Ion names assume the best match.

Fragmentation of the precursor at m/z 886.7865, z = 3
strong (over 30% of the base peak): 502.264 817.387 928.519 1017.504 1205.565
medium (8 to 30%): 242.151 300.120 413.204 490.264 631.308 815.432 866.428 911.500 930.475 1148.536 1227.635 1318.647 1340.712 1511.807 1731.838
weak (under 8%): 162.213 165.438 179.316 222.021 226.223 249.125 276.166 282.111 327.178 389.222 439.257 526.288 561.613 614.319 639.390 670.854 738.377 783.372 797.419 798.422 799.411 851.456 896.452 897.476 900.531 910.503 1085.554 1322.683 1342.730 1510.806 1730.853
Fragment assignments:
817.387	y6
502.264	y4
1205.565	y10
928.519	b8
1017.504	y8
631.308	y5
930.475	y7
1227.635	b11
815.432	b7
1318.647	y11
1340.712	b12
911.500	b8-NH3
242.151	b2
300.120	int(PSD)
413.204	int(LPSD)
1148.536	y9
490.264	b4
1511.807	b14 13C
1730.853	y15
276.166	y2
526.288	int(PSDII)
910.503	b8-H2O
797.419	b7-H2O
389.222	b3
1510.806	b14
282.111	int(PSD-H2O)
1322.683	b12-H2O
439.257	int(PDLL)
249.125	int(FT)
Plausible peptides:
1. IQFTPDLLPSDIIGMSIWEPETR - 99%
Modified residues: none; Molecular formula: C121H188N28O37S; Monoisotopic mass: 2657.3411 Da; Matched intensity: 82%; Protein match: ATPase family associated with various cellular activities (AAA) (FEAC_03280, A0A0D8FXS8); Protein positions: 71-93; Species: Ferrimicrobium acidiphilum; Observed mass: 2657.338 Da

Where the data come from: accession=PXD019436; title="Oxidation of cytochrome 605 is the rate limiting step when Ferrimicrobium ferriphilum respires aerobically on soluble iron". The sample derives from Ferrimicrobium acidiphilum DSM 19497. The digesting enzyme was trypsin. For these measurements the instrument was Orbitrap Fusion and fragmentation was done by HCD.